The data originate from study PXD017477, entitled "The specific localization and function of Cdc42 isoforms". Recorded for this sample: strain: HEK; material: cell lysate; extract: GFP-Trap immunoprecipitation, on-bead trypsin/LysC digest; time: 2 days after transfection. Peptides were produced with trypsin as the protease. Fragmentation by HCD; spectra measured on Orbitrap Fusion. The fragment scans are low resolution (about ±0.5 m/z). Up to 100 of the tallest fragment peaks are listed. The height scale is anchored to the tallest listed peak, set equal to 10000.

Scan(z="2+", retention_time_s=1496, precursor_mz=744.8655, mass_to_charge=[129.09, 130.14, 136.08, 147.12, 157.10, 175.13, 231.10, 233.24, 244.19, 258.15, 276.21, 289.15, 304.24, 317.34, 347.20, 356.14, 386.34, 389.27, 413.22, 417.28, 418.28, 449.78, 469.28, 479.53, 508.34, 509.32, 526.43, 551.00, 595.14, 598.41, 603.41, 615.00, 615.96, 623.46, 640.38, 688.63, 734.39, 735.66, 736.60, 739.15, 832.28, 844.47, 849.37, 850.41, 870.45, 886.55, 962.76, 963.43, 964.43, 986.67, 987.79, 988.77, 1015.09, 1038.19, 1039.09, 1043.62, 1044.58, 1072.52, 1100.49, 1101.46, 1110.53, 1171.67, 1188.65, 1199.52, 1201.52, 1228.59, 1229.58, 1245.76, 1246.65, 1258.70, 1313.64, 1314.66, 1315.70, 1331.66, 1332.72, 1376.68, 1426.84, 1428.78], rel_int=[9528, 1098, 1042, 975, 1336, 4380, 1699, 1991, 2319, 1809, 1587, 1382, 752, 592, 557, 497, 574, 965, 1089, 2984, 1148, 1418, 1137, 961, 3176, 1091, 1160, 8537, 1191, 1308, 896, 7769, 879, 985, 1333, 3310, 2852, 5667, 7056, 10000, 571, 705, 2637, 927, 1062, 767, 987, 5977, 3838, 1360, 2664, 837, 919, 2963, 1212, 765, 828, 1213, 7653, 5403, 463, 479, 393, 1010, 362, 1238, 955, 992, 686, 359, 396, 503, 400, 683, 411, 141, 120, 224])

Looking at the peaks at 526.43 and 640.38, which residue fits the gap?
gap=113.95; residue=asparagine (N); residue mass=114.04

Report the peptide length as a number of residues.
Its length is 12 residues.

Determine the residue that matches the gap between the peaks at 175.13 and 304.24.
Delta = 129.11; match: glutamate (E) (residue mass 129.04).

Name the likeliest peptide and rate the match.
{"LFKHNDMADLER": 0.99}

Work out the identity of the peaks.
y9^2 = 551.00, y10^2 = 615.00, y9 = 1100.49, y8 = 963.43, precursor-H2O^2 = 735.66, y9+i = 1101.46, y1 = 175.13, y8+i = 964.43, y11^2 = 688.63, b4-H2O = 508.34, y3 = 417.28, y6 = 734.39, y7 = 849.37, b2-NH3 = 244.19, a2 = 233.24, y1-H2O = 157.10, b5 = 640.38, y10 = 1228.59, b9 = 1072.52, b4 = 526.43, y3+i = 418.28, b5-NH3 = 623.46, b3 = 389.27, y10+i = 1229.58, y7+i = 850.41, y5 = 603.41, b7 = 886.55, y2 = 304.24, y7-NH3 = 832.28, b11 = 1314.66, b11+i = 1315.70

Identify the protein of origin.
Serine palmitoyltransferase 1 (SPTLC1, O15269), residues 208 to 219.

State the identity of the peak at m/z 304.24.
That peak, m/z 304.24, is y2: the last 2 residues (ER), charge 1+.

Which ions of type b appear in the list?
b3, b4, b5, b7, b9 and b11.

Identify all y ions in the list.
y1, y2, y3, y5, y6, y7, y8, y9, y10 and y11.